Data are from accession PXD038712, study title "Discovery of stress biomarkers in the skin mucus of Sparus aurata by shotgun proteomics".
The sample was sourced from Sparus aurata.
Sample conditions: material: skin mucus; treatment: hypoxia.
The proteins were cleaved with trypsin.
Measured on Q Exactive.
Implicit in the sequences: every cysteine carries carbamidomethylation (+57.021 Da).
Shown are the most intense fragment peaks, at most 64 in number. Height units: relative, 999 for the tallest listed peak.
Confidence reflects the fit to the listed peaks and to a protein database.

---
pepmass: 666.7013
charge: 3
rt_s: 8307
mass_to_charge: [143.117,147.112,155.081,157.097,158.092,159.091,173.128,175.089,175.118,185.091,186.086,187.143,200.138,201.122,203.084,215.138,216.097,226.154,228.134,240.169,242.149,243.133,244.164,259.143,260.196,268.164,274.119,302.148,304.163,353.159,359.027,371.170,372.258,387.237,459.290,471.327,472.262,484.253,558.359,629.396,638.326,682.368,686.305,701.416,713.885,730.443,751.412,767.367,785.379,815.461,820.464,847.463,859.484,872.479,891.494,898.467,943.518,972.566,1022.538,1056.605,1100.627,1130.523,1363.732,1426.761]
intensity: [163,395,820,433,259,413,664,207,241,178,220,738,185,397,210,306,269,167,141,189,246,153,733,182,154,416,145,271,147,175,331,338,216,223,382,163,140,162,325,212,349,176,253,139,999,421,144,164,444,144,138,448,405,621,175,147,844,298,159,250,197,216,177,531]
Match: TLDGGQNVIQLETAVGAAIK
P(correct): 0.99
Mods: none
Molecular formula: C86H148N24O30
Calculated mass: 1997.0793 Da
Precursor mass error: +1.4 ppm
Intensity explained: 25%
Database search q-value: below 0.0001
Source protein: UTP--glucose-1-phosphate uridylyltransferase (UGP2, A0A671TYX6)
Position in protein: 372-391
Observed mass: 1997.082 Da
Stretches of unproven order: T1-L2, D3-N7, G16-A18
Assigned peaks:
- y1, 147.112
- y2, 260.196
- y5, 459.290
- y6, 558.359
- y7, 629.396
- y8, 730.443
- y9, 859.484
- y10, 972.566
- y11, 1100.627
- b2, 215.138
- b7, 686.305
- b8, 785.379
- b9, 898.467
- b8-H2O, 767.367
- a2, 187.143
- int. AVG, 228.134
Looks chimeric with: GVFPGIPSWIAGNTEVKPK, charge 3, m/z 666.37; its peaks: b2 157.097, y2 244.164, b3 304.163, y3 372.258, y4 471.327, y6 701.416, y7 815.461, y8 872.479, y9 943.518, y10 1056.605, y13 1426.761